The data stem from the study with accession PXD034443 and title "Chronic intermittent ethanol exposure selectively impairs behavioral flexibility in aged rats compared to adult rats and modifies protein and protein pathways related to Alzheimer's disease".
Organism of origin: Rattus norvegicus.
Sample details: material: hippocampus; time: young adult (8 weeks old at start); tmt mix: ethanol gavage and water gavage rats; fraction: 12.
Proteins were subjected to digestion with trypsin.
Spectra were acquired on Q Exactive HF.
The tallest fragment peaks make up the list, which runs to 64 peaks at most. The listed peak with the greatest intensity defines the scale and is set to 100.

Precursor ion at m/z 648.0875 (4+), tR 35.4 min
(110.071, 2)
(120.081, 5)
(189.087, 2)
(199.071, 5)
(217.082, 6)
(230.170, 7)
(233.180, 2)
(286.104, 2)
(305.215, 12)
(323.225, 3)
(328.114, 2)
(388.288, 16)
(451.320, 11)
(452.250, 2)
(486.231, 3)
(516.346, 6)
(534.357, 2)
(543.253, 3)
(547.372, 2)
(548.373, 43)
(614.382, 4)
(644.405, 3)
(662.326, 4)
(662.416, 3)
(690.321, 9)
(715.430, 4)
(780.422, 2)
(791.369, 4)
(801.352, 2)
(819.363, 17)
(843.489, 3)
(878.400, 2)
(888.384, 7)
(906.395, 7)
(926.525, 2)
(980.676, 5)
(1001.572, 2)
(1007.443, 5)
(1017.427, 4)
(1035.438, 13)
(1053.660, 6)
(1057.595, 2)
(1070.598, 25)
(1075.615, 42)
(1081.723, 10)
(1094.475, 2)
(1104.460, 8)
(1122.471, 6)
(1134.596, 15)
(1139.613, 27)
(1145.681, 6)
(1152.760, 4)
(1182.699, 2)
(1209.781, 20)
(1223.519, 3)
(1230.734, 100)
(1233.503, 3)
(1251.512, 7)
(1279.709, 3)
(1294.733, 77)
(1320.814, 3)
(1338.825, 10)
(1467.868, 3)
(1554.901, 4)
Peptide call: ERAEGFESESEEGATK(tmtpro)PK(tmtpro) [firm]
Modified residues: a TMTpro tag on K16 and a TMTpro tag on K18
Mass error: -0.2 ppm
Explained intensity: 39%
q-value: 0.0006
Neutral mass: 2588.321 Da
Ion assignments:
y1: 451.32
y2: 548.37
y3: 980.68
y4: 1081.72
y5: 1152.76
y6: 1209.78
y7: 1338.83
y8: 1467.87
y9: 1554.90
b4: 486.23
b5: 543.25
b6: 690.32
b7: 819.36
b8: 906.40
b9: 1035.44
b10: 1122.47
b11: 1251.51
y7-H2O: 1320.81
b7-H2O: 801.35
b8-H2O: 888.38
b9-H2O: 1017.43
b10-H2O: 1104.46
b11-H2O: 1233.50
a6: 662.33
a7: 791.37
a8: 878.40
a9: 1007.44
a10: 1094.48
a11: 1223.52
internal GATK(tmtpro): 662.42
F immonium: 120.08
whole tag: 305.22